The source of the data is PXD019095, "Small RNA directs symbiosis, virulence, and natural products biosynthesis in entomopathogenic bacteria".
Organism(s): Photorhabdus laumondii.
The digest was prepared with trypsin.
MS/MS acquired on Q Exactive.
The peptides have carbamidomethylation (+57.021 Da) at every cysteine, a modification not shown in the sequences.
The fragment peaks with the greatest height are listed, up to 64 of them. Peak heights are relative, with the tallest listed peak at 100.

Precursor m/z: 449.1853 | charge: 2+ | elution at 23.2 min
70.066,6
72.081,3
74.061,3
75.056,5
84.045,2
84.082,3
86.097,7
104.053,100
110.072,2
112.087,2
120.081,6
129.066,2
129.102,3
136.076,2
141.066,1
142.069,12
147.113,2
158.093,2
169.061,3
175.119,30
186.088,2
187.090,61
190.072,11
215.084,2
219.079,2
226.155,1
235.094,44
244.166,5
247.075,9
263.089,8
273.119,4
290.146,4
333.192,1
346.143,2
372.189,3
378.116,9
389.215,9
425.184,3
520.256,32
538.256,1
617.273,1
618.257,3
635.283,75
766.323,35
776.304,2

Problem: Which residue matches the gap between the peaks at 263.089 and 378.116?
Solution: Gap: 115.027 | Match: aspartate (D) | Residue mass: 115.027

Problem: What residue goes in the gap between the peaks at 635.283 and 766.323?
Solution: A difference of 131.040 is observed; it matches methionine (M), residue mass 131.040.

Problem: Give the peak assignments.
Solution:
- 72.081: Imm-V
- 104.053: Imm-M
- 112.087: Imm-R-NH3
- 158.093: y1-NH3+
- 175.119: y1+
- 219.079: int. MD-CO
- 235.094: a2+
- 247.075: int. MD
- 263.089: b2+
- 273.119: y2-NH3+
- 290.146: y2+
- 346.143: int. DMV
- 372.189: y3-NH3+
- 378.116: b3+
- 389.215: y3+
- 520.256: y4+
- 617.273: y5-H2O+
- 618.257: y5-NH3+
- 635.283: y5+
- 766.323: y6+

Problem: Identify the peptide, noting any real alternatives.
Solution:
* MMDMVDR, 99%

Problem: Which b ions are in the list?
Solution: b2 and b3.

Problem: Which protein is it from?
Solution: 4-hydroxyphenylacetate 3-monooxygenase, oxygenase component (hpaB, A0A6L9JNE8), residues 485 to 491.

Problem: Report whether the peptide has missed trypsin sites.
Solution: No site was missed.